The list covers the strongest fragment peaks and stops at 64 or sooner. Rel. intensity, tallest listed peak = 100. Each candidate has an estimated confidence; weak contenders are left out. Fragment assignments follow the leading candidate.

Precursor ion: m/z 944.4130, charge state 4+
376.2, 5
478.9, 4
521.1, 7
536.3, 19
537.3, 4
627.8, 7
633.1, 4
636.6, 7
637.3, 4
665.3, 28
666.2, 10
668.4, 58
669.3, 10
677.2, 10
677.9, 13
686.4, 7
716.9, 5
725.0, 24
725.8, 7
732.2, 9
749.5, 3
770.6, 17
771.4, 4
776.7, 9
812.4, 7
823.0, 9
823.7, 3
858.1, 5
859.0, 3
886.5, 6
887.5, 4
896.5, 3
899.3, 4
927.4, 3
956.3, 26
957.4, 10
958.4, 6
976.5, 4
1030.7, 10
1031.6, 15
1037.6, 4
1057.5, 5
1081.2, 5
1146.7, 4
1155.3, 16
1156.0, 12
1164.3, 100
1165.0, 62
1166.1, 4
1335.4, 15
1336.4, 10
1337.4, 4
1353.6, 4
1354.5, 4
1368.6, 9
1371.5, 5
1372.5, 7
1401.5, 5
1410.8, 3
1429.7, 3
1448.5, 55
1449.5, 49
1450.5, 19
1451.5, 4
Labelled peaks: y1 +K[+229.1629] = 376.2, y2 +C[+57.0215] = 536.3, y3 +E = 665.3, y4 +F = 812.4, y5 +S = 899.3, y6 +G = 956.3, y6^2+ = 478.9, y14^2+ = 886.5, y19^2+ = 1164.3, b6 = 633.1, b7 +V = 732.2, b9 +DE = 976.5, b12 +C[+57.0215]QA = 1335.4, b12^2+ = 668.4, b13 +I = 1448.5, b27-H2O^2+ = 1429.7, y16^2+ or b19^2+ = 1030.7, y2 isotope = 537.3, y3 isotope = 666.2, y6 isotope = 957.4, b12 isotope = 1336.4, b13 isotope = 1449.5
Top hit: TGAC[+57.0215]QDVDEC[+57.0215]QAIPGLC[+57.0215]QGGNC[+57.0215]INTVGSFEC[+57.0215]K[+229.1629]
Confidence: fairly confident
PTMs: carbamidomethylation on C4, carbamidomethylation on C10, carbamidomethylation on C17, carbamidomethylation on C22, carbamidomethylation on C31 and a TMT 6/10/11-plex tag on K32 | Backbone bonds with an ion: 12 of 31 | Species: Homo sapiens | Residues the ladder does not order: T1-D6, D8-E9, C10-A12, P14-Q18, G19-V26

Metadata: The sample originates from Homo sapiens. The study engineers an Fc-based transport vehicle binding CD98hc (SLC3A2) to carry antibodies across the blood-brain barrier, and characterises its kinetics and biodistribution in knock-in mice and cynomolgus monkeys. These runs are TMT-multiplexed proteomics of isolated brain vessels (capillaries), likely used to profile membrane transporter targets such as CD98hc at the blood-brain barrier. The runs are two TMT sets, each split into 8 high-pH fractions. The digest was prepared with trypsin. The instrument in this experiment was Orbitrap Fusion; ions were fragmented by CID. Low-resolution MS/MS; allow 0.5 m/z on fragment masses.